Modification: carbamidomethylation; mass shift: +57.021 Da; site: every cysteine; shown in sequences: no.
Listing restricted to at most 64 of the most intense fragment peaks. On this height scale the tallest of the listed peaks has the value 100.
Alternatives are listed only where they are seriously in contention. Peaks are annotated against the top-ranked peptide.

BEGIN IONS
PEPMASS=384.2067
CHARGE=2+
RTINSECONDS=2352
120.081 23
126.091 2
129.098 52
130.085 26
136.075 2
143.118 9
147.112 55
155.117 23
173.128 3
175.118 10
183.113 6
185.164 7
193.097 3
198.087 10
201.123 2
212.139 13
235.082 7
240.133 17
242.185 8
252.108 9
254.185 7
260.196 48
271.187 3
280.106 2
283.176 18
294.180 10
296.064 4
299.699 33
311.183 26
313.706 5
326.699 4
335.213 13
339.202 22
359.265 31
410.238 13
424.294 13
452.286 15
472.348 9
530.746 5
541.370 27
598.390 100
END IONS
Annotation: 147.112 -> y1, 260.196 -> y2, 359.265 -> y3, 472.348 -> y4, 296.064 -> b3, 130.085 -> y1-NH3, 242.185 -> y2-H2O, 541.370 -> y5-H3PO4, 271.187 -> y5-H3PO4 2+, 598.390 -> y6-H3PO4, 299.699 -> y6-H3PO4 2+, 198.087 -> b3-H3PO4, 410.238 -> b5-H3PO4
Top candidate: AGS(+79.97)IVLK
Conf.: high, 99%
Modifications: phosphorylation on S3 | Formula: C31H59N8O12P | Backbone bonds with an ion: 4 of 6 | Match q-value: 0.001 | Source protein: Actin-related protein 2/3 complex subunit 5 (ARPC5, O15511)

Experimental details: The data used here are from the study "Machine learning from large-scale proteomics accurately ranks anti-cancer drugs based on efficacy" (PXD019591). Source organism: Homo sapiens. Experimental condition: material: cancer cell line. enzyme=trypsin. MS/MS acquired on Q Exactive Plus.